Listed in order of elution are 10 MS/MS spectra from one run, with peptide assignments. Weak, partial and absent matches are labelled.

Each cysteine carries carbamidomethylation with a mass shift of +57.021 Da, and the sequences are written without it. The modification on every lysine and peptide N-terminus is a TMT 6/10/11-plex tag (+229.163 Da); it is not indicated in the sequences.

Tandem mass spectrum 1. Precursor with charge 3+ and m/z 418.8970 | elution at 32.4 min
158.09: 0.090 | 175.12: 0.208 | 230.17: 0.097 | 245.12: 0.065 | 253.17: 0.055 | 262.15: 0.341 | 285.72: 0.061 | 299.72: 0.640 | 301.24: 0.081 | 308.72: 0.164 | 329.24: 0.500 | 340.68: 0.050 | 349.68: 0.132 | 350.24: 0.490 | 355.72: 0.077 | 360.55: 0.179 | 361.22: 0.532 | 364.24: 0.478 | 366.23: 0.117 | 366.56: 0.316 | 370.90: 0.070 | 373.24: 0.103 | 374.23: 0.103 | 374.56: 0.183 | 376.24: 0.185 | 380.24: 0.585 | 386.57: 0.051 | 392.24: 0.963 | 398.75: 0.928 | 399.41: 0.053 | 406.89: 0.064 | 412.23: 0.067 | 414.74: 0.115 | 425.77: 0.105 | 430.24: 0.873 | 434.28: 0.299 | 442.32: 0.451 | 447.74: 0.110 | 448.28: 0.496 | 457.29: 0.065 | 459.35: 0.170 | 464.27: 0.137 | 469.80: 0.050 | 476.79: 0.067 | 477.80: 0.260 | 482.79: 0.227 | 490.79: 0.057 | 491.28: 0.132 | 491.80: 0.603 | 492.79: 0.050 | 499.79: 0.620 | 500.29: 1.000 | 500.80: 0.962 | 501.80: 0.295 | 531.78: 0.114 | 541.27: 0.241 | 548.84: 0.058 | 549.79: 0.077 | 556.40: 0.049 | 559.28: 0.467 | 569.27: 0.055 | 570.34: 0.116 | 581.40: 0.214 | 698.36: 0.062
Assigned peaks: 398.75 is b5-H3PO4++, 430.24 is y4-H3PO4+, 299.72 is b3++, 491.80 is b7-H3PO4++, 361.22 is y3+, 329.24 is b1+, 448.28 is b6-H3PO4++, 364.24 is b4++, 559.28 is y5-H3PO4+, 442.32 is b2+, 262.15 is y2+, 581.40 is b3-NH3+, 175.12 is y1+, 414.74 is y7-H3PO4++, 531.78 is b7-H2O++, 447.74 is b5++, 230.17 is whole tag, 158.09 is y1-NH3+, 301.24 is a1+, 355.72 is b4-NH3++, 245.12 is y2-NH3+
Interpretation: VIRES(+79.97)VSR - near certain, 99%
Cleavages seen: 7 of 7 | Taxon: Plasmodium falciparum | Residues the ladder does not order: none

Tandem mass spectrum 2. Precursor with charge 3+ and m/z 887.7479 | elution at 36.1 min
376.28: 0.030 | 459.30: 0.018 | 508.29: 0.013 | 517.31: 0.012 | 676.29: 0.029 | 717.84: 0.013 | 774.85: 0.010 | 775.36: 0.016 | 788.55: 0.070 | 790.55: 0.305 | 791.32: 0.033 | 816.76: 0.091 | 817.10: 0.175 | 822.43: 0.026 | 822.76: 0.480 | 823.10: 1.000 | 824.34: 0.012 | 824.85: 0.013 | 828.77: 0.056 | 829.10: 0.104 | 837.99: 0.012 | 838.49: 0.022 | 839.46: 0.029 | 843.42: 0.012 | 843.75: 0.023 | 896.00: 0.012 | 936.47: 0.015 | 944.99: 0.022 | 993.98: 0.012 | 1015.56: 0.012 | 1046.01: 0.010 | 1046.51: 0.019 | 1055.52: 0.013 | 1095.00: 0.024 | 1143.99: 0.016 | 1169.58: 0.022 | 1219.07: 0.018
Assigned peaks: 791.32 is b5+, 376.28 is y1+, 676.29 is b4+, 459.30 is y4-H3PO4++, 775.36 is b10-H3PO4++ iso1, 508.29 is y4++, 1015.56 is y4+, 774.85 is b10-H3PO4++
Interpretation: NGCDDTKS(+79.97)DDS(+79.97)KDK - toss-up, 60%; alternatively NGCDDT(+79.97)KSDDS(+79.97)KDK - long shot, 30%
The site of the modification is ambiguous.
Taxon: Plasmodium falciparum

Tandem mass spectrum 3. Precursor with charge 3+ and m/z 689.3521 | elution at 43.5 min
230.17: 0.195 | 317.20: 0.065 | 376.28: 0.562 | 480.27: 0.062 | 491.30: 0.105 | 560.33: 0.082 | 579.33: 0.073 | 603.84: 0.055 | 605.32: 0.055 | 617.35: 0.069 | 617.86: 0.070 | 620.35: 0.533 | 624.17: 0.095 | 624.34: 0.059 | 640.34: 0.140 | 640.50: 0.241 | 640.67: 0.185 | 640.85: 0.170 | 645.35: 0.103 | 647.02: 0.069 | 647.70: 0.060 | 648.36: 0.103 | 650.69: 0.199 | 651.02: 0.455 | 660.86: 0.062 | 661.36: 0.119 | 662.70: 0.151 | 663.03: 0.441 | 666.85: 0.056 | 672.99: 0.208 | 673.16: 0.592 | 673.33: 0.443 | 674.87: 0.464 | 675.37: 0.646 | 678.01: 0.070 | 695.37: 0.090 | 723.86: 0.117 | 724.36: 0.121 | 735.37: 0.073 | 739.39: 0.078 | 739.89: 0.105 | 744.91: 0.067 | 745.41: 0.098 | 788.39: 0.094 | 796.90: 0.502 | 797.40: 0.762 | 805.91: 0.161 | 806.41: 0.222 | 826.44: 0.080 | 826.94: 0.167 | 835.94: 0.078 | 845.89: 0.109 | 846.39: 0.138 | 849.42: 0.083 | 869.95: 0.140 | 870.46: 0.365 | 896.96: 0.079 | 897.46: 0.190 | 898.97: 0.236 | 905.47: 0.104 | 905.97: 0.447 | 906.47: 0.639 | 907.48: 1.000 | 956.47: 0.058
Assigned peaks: 797.40 is b10-H3PO4++ iso1, 675.37 is b8-H3PO4++ iso1, 376.28 is y1+, 620.35 is y3+, 796.90 is b10-H3PO4++, 674.87 is b8-H3PO4++, 230.17 is whole tag, 846.39 is b10++ iso1, 724.36 is b8++ iso1, 723.86 is b8++, 845.89 is b10++, 491.30 is y2+, 739.89 is b9-H3PO4++ iso1, 648.36 is b4-H3PO4+, 745.41 is y9-H3PO4++ iso1, 695.37 is y8-H3PO4++, 849.42 is y5+, 560.33 is b6-H3PO4++, 826.44 is y10-H3PO4++, 739.39 is b9-H3PO4++, 735.37 is y4+, 579.33 is b3+, 617.86 is b7-H3PO4++ iso1, 617.35 is b7-H3PO4++, 744.91 is y9-H3PO4++, 317.20 is b1+, 660.86 is y7++, 480.27 is b2+, 603.84 is y6++
Interpretation: SYVS(+79.97)NKNDEDK - near certain, 99%
Cleavages seen: 10 of 10 | Taxon: Plasmodium falciparum | Residues the ladder does not order: none

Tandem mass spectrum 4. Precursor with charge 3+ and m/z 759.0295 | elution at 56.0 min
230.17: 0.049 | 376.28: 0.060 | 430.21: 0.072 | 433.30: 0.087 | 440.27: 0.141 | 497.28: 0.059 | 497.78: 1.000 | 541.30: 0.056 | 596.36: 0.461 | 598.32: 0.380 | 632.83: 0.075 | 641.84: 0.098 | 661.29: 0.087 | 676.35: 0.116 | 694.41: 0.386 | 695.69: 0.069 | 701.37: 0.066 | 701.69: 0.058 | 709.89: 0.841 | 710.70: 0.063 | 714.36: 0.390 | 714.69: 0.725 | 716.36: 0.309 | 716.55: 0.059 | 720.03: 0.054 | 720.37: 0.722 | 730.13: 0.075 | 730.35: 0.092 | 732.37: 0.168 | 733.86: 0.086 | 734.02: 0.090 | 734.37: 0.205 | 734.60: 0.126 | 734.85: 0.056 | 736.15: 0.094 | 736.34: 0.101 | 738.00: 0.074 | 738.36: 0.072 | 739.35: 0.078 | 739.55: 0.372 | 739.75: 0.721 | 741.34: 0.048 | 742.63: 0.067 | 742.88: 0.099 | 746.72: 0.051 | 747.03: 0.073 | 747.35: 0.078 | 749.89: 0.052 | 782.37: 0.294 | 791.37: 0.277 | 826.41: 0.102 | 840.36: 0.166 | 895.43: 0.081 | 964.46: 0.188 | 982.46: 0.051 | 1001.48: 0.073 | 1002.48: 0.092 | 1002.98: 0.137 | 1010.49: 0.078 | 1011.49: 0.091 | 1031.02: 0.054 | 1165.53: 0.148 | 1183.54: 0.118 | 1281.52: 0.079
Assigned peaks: 497.78 is b4++, 596.36 is y3+, 598.32 is b6++, 791.37 is b10-H3PO4++, 840.36 is b10++, 440.27 is b3++, 1183.54 is y9-H3PO4+, 676.35 is b8-H3PO4++, 826.41 is y5+, 641.84 is b7++, 433.30 is y2+, 733.86 is b9-H3PO4++, 895.43 is y6-H3PO4+, 1281.52 is y9+, 632.83 is b7-H2O++, 541.30 is b5++, 982.46 is y7-H3PO4+, 230.17 is whole tag
Interpretation: KYEDSNSS(+79.97)DDYKG - likely, 80%; alternatively KYEDSNS(+79.97)SDDYKG - long shot, 20%
The site of the modification is ambiguous.
Taxon: Plasmodium falciparum

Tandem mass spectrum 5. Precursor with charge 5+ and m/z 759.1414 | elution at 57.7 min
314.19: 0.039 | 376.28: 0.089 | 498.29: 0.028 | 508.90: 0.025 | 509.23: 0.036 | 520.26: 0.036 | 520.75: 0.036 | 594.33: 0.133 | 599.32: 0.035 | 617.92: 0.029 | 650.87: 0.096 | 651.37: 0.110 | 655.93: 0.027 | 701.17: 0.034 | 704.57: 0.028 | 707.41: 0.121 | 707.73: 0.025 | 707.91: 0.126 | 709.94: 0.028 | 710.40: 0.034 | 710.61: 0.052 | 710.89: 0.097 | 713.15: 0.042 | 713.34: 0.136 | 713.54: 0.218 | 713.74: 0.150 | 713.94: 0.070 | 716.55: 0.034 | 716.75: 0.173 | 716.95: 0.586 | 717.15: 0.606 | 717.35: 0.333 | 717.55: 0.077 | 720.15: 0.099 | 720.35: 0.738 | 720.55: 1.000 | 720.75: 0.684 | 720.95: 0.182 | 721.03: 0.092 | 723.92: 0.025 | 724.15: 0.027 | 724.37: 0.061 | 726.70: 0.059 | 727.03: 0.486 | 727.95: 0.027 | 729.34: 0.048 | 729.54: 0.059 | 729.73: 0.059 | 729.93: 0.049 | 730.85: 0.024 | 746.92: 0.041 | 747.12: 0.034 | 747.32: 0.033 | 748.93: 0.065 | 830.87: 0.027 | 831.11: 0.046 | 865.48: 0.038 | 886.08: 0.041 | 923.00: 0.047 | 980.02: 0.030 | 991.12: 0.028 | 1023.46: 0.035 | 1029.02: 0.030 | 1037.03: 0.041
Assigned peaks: 594.33 is b6++, 707.91 is b8++ iso1, 707.41 is b8++, 651.37 is b7++ iso1, 650.87 is b7++, 376.28 is y1+, 748.93 is b9-H2O++, 1037.03 is b14++, 314.19 is y3++, 865.48 is b11++, 520.26 is y7-H3PO4++
Interpretation: KQENNDILTTNNNDYS(+79.97)HDNS(+79.97)NDNHK - likely, 75%; alternatively KQENNDILTTNNNDY(+79.97)SHDNS(+79.97)NDNHK - long shot, 10%
The site of the modification is ambiguous.
Taxon: Plasmodium falciparum

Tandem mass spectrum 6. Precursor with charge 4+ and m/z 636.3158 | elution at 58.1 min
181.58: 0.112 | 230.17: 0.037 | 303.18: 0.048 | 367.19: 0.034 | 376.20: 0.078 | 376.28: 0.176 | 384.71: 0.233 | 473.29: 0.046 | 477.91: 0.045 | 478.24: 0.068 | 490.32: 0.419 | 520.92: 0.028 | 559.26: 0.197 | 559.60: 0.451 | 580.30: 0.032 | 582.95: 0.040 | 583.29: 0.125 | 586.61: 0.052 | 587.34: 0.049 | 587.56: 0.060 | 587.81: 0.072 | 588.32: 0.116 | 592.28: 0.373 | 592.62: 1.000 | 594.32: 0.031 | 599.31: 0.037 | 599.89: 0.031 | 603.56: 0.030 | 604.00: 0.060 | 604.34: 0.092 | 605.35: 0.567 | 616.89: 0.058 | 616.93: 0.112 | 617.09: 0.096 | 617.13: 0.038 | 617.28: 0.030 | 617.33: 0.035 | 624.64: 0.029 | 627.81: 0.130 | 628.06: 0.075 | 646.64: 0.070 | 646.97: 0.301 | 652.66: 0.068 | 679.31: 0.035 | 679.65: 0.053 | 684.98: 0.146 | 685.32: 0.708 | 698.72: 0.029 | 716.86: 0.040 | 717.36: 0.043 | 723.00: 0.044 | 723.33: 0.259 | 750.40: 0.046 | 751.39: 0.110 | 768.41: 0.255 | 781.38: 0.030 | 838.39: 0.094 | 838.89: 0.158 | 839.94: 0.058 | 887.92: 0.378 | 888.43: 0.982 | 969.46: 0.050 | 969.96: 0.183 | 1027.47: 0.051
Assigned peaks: 605.35 is y3+, 490.32 is y2+, 887.92 is b10++, 592.28 is b10+++, 768.41 is y4+, 384.71 is y4++, 559.26 is b9+++, 376.28 is y1+, 838.89 is b9++ iso1, 684.98 is b12+++, 588.32 is y3-NH3+, 751.39 is y4-NH3+, 838.39 is b9++, 376.20 is y4-NH3++, 646.64 is b11+++, 478.24 is b7+++ iso1, 969.46 is b11++, 587.34 is y3-H2O+, 303.18 is y3++, 473.29 is y2-NH3+, 750.40 is y4-H2O+, 477.91 is b7+++, 723.00 is b13+++, 230.17 is whole tag, 520.92 is b8+++
Interpretation: RKSY(+79.97)ENDEDVYDNK - likely, 65%; alternatively RKS(+79.97)YENDEDVYDNK - long shot, 35%
The site of the modification is ambiguous.
Taxon: Plasmodium falciparum

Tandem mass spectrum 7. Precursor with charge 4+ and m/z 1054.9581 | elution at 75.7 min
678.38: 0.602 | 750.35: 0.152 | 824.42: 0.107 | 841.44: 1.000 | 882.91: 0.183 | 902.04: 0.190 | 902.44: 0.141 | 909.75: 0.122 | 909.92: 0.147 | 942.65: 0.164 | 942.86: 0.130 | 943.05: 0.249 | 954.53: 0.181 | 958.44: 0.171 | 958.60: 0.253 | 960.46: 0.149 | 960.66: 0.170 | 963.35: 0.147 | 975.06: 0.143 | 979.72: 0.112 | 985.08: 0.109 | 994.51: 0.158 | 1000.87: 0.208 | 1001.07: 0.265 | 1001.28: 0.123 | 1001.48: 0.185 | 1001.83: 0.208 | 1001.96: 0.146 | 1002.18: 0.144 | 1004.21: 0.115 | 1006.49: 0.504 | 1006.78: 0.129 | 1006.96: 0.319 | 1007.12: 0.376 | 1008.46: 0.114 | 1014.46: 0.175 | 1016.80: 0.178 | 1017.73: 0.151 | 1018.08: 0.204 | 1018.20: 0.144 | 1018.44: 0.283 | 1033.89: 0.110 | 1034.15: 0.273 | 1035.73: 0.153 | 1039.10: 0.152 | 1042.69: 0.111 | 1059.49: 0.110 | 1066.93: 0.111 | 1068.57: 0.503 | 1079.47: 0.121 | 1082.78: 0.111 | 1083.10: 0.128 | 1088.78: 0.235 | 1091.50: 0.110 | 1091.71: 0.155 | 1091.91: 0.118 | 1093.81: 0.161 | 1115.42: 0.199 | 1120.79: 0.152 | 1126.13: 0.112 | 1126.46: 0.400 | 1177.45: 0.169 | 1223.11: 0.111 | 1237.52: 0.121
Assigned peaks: 841.44 is y5+, 678.38 is y4+, 1068.57 is y7+, 1126.46 is b26+++ iso1, 1000.87 is b14++, 1115.42 is b16++, 954.53 is y6+, 1177.45 is b7+, 994.51 is y15++, 750.35 is b4-H3PO4+, 963.35 is b5+, 1237.52 is b29+++, 1079.47 is b7-H3PO4+, 1126.13 is b26+++, 824.42 is y5-NH3+
Interpretation: NYCT(+79.97)DVDNDDDHNINDNINHNNNVNIYGNMK - likely, 80%; alternatively NY(+79.97)CTDVDNDDDHNINDNINHNNNVNIYGNMK - long shot, 10%
The site of the modification is ambiguous.
Taxon: Plasmodium falciparum

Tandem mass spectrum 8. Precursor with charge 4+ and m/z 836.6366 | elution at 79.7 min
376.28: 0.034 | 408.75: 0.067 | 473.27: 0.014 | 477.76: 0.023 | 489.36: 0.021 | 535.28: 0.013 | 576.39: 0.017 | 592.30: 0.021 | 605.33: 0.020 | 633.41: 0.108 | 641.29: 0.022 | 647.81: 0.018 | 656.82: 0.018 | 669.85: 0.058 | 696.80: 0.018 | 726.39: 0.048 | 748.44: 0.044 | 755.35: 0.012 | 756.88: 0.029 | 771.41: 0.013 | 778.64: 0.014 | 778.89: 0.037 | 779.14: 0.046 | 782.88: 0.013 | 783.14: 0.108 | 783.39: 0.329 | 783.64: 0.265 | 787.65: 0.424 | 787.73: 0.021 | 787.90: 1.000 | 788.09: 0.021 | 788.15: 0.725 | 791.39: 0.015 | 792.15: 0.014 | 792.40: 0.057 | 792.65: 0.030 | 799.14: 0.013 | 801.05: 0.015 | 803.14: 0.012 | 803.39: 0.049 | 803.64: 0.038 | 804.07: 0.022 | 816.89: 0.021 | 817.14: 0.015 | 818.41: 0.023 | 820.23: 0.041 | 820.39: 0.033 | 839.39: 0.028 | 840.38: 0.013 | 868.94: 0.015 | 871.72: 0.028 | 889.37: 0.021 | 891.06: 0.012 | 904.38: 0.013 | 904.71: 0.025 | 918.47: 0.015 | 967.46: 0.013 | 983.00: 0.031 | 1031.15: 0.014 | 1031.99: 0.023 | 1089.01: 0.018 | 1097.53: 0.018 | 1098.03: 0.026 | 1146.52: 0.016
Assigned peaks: 633.41 is y4+, 408.75 is b3++, 669.85 is b7++, 726.39 is b8++, 748.44 is y5+, 376.28 is y1+, 983.00 is b13-H3PO4++, 756.88 is y12-H3PO4++, 1098.03 is b15-H3PO4++ iso1, 904.71 is b18+++ iso1, 477.76 is y7-H3PO4++, 1031.99 is b13++, 818.41 is b10-H3PO4++, 641.29 is y9++, 592.30 is y9-H3PO4++, 889.37 is y13++, 489.36 is y2+, 605.33 is b6++, 1089.01 is b14++, 1097.53 is b15-H3PO4++, 656.82 is y10-H3PO4++, 696.80 is y10-H2O++, 576.39 is y3+, 1146.52 is b15++, 918.47 is b12-H3PO4++, 868.94 is b11-H3PO4++, 473.27 is b4++, 840.38 is y13-H3PO4++, 904.38 is b18+++, 535.28 is y8-H3PO4++, 967.46 is b12++, 755.35 is y11++
Interpretation: NKDETYEIDS(+79.97)TVENDS(+79.97)HDGSLK - very likely, 95%
Cleavages seen: 16 of 21 | Taxon: Plasmodium falciparum | Residues the ladder does not order: N1-D3, T5-Y6, S10-T11, S16-H17

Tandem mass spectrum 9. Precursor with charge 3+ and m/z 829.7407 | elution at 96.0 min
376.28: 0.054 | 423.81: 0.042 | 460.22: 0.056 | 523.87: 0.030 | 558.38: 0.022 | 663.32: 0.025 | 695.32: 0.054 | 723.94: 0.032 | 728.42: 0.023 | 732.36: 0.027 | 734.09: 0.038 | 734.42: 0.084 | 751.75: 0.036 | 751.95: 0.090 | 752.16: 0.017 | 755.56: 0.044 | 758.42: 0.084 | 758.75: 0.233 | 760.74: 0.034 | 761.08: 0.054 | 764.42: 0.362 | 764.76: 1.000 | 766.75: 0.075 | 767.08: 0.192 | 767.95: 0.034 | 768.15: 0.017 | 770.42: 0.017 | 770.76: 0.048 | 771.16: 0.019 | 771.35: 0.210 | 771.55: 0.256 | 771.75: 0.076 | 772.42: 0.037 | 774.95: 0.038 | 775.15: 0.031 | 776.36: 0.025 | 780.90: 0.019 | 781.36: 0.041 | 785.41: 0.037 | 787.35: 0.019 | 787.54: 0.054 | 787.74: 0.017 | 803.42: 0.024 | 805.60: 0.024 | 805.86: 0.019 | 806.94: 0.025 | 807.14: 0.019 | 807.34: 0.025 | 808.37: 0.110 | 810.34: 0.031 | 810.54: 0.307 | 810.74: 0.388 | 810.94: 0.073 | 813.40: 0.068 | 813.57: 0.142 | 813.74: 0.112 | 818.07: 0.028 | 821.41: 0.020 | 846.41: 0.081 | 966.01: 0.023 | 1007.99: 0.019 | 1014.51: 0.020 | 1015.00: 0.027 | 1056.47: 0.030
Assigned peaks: 846.41 is b6+, 460.22 is b2+, 376.28 is y1+, 423.81 is y3++, 772.42 is y9-H3PO4++, 523.87 is y5++, 1056.47 is b14++, 1015.00 is y13++ iso1, 558.38 is y6-H3PO4++, 821.41 is y9++, 1014.51 is y13++
Interpretation: DDGLTDTCS(+79.97)S(+79.97)SILKK - toss-up, 50%; alternatively DDGLTDT(+79.97)CSS(+79.97)SILKK - long shot, 25%; alternatively DDGLTDTCS(+79.97)SS(+79.97)ILKK - long shot, 10%
The site of the modification is ambiguous.

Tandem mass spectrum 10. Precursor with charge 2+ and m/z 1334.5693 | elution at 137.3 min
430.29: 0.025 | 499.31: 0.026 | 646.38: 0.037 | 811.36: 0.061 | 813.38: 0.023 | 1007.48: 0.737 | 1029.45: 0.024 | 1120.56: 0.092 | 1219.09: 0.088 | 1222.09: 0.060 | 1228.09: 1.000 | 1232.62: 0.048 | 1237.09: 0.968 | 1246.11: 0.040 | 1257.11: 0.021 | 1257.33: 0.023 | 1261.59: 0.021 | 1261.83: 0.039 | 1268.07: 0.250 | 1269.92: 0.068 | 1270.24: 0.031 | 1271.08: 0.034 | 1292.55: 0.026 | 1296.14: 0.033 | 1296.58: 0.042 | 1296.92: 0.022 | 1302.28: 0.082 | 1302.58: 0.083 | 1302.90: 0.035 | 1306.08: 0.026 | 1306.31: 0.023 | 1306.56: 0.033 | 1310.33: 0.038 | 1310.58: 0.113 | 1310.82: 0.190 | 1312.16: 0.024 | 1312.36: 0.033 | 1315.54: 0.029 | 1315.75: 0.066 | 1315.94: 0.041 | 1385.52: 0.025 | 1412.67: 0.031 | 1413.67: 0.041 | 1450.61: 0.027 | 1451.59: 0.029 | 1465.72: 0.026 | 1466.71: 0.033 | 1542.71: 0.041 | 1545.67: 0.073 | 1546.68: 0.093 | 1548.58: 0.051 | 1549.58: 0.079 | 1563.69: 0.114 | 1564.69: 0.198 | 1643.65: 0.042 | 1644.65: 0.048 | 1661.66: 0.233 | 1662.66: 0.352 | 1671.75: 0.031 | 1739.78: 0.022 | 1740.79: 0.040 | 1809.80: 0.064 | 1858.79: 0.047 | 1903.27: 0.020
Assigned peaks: 1007.48 is y8+, 1662.66 is b11+ iso1, 1661.66 is b11+, 1564.69 is b11-H3PO4+ iso1, 1563.69 is b11-H3PO4+, 1120.56 is y9+, 1549.58 is b10+ iso1, 811.36 is y6+, 1548.58 is b10+, 1644.65 is b11-H2O+ iso1, 1643.65 is b11-H2O+, 1413.67 is y11+ iso1, 1740.79 is y14-H2O+ iso1, 646.38 is b4-H3PO4+, 1412.67 is y11+, 1450.61 is b10-H3PO4+, 499.31 is b3-H3PO4+, 430.29 is b2+, 1385.52 is b9+, 1029.45 is b7-H3PO4+, 813.38 is b5-H3PO4+, 1739.78 is y14-H2O+
Interpretation: TVS(+79.97)FS(+79.97)SEEEYIPVYQSEER - toss-up, 50%; alternatively TVS(+79.97)FSS(+79.97)EEEYIPVYQSEER - toss-up, 40%
The site of the modification is ambiguous.
Taxon: Plasmodium falciparum

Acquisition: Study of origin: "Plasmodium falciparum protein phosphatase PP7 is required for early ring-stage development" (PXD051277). Species: Plasmodium falciparum 3D7. Saponin-lysed schizont pellets, urea lysis, LysC/trypsin digestion, TMT10plex labelling and pooling, SMOAC (TiO2 then Fe-NTA) phosphopeptide enrichment, basic reversed-phase fractionation; Orbitrap Eclipse with HCD MS2 or SPS-MS3 acquisition. Conditions of this sample: strain: 3D7 DiCre PP7-HA:loxP; material: schizonts (saponin-lysed parasite pellet); medium: RPMI 1640 with Albumax II in human erythrocytes; extract: SMOAC phosphopeptide enrichment, basic reversed-phase fractionation; tmt channels: vehicle (DMSO) vs rapamycin-induced PP7 disruption, 5 each; fraction: fraction 4. Proteolytic enzyme: trypsin. Acquired on Orbitrap Eclipse with CID.